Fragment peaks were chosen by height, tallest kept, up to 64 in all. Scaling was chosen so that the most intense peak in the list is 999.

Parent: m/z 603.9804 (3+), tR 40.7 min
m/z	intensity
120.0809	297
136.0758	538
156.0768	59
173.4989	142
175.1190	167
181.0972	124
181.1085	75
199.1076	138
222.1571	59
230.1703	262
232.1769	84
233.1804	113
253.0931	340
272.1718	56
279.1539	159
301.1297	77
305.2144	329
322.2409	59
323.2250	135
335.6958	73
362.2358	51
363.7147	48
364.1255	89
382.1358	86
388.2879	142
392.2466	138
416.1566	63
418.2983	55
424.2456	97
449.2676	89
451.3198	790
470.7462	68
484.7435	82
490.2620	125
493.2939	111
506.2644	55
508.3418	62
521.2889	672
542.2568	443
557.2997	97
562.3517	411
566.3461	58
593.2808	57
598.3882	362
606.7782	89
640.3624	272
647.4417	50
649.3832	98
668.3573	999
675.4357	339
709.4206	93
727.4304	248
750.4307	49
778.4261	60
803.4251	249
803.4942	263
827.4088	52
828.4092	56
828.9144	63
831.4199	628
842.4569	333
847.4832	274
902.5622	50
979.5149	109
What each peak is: 451.3198: y1 +K[TMTpro], 598.3882: y2 +F, 727.4304: y3 +E, 842.4569: y4 +D, 979.5149: y5 +H, 490.2620: y5^2+, 392.2466: b1 +[TMTpro]-S, 521.2889: b2 +E, 668.3573: b3 +F, 831.4199: b4 +Y, 484.7435: b5^2+ +H, 542.2568: b6^2+ +D, 606.7782: b7^2+ +E, 709.4206: y3-18, 493.2939: a2, 640.3624: a3, 803.4251: a4, 253.0931: int. HD, 301.1297: int. YH, 364.1255: int. HDE-18, 382.1358: int. HDE, 416.1566: int. YHD, 120.0809: imm. F, 136.0758: imm. Y, 305.2144: intact tag
Call: [TMTpro]-SEFYHDEFK[TMTpro] (99%)
Molecular formula: C72[13C]14H122N14[15N]4O24
Calculated monoisotopic mass: 1808.9230 Da
Share of listed intensity explained: 63%
Cleavages seen: 8 of 8
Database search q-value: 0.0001
Organism: Rattus norvegicus
Measured neutral mass: 1808.919 Da

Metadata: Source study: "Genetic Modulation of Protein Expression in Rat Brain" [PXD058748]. Sample from Rattus norvegicus. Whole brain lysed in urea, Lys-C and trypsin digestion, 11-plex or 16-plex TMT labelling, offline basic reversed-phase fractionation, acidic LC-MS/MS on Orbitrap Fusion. enzyme=trypsin. Spectra were recorded on Orbitrap Fusion using HCD fragmentation.